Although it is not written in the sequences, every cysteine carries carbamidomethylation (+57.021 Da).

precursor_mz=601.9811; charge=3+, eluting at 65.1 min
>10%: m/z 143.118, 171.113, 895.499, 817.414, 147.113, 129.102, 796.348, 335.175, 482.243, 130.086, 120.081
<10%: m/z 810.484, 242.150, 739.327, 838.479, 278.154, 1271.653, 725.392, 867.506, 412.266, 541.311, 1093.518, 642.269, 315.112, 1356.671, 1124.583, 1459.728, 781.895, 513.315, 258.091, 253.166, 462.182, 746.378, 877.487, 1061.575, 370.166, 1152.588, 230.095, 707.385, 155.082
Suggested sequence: AVAALREPSLGPCFGMK
Assignment confidence: 0.99
Other possibilities: none
Chemical formula: C79H130N22O22S2
Error: +2.4 ppm
Bond coverage: 12 of 16
Protein: Formate--tetrahydrofolate ligase (fhs, Q73RR6)
Position in protein: 88-104
Taxon: Treponema denticola
Residues the ladder does not order: A1-V2, L5-E7, P8-S9
Labelled peaks: 143.118 a2; 171.113 b2; 895.499 b9; 817.414 y15 2+; 147.113 y1; 129.102 y1-H2O; 796.348 y7; 335.175 y3; 482.243 y4; 130.086 y1-NH3; 120.081 immonium F; 242.150 b3; 739.327 y6; 278.154 y2; 867.506 a9; 412.266 int(AALR); 1093.518 y10; 642.269 y5; 315.112 int(GPC); 781.895 y14 2+; 258.091 int(PC); 462.182 int(GPCF); 746.378 y13 2+; 877.487 b9-H2O; 370.166 y6 2+; 230.095 int(PC-CO); 155.082 int(GP)

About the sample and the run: The material is from Treponema denticola ATCC 35405. The sample: strain: ATCC 35405. Digested with trypsin. Setup: Q Exactive, HCD.